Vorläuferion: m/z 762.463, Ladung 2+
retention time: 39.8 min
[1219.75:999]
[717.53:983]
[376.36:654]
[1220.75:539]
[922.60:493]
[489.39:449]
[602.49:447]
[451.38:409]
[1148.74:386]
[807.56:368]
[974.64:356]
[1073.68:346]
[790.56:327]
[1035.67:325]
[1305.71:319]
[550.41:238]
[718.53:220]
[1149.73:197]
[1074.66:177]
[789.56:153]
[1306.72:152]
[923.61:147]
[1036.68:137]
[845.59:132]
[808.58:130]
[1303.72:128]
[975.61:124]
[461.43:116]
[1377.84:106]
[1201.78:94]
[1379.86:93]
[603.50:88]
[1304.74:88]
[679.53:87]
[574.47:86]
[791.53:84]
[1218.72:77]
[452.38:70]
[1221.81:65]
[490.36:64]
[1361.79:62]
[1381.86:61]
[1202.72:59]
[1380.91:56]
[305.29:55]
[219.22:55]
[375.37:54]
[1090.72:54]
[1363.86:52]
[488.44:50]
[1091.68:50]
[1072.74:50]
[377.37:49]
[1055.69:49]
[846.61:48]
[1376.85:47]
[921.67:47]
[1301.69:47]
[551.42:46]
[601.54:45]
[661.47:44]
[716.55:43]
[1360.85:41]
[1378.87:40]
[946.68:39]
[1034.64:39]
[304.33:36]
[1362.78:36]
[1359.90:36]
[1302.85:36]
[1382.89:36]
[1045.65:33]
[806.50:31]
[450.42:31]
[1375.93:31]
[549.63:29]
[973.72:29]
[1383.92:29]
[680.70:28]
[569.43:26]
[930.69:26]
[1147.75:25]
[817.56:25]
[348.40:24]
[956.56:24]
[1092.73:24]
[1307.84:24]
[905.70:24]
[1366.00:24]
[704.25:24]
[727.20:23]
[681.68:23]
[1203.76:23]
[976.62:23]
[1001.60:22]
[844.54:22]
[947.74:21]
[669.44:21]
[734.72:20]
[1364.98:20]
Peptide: [iTRAQ8plex]-ALIDQEVK[iTRAQ8plex]
ID confidence: confident, 99%
Modifications: an iTRAQ 8-plex tag on the N-terminus and an iTRAQ 8-plex tag on K8
Molecular formula: C54[13C]14H118N16[15N]2O20
Bond coverage: 7 of 7
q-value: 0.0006
Source protein: Acyl-protein thioesterase 1 (Lypla1, P70470)
Order not shown by the fragments: none
Assignments: 348.40 a1, 376.36 b1, 377.37 b1 13C, 451.38 y1, 452.38 y1 13C, 461.43 a2, 489.39 b2, 490.36 b2 13C, 550.41 y2, 551.42 y2 13C, 574.47 a3, 602.49 b3, 603.50 b3 13C, 661.47 y3-H2O, 679.53 y3, 680.70 y3 13C, 717.53 b4, 718.53 b4 13C, 789.56 y4-H2O, 790.56 y4-NH3, 791.53 y4-NH3 13C, 807.56 y4, 808.58 y4 13C, 817.56 a5, 845.59 b5, 846.61 b5 13C, 922.60 y5, 923.61 y5 13C, 956.56 b6-H2O, 974.64 b6, 975.61 b6 13C, 1035.67 y6, 1036.68 y6 13C, 1045.65 a7, 1055.69 b7-H2O, 1073.68 b7, 1074.66 b7 13C, 1148.74 y7, 1149.73 y7 13C

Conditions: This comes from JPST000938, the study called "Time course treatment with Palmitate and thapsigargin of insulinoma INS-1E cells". The sample derives from Rattus rattus. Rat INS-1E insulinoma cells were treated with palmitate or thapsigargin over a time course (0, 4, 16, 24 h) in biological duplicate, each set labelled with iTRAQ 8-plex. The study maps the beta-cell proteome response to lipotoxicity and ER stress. Conditions of this sample: material: INS-1E insulinoma cells; strain: INS-1E. The proteins were cleaved with trypsin. Fragmentation by CID; spectra measured on LTQ Orbitrap Velos. The fragment scans are low resolution (about ±0.5 m/z).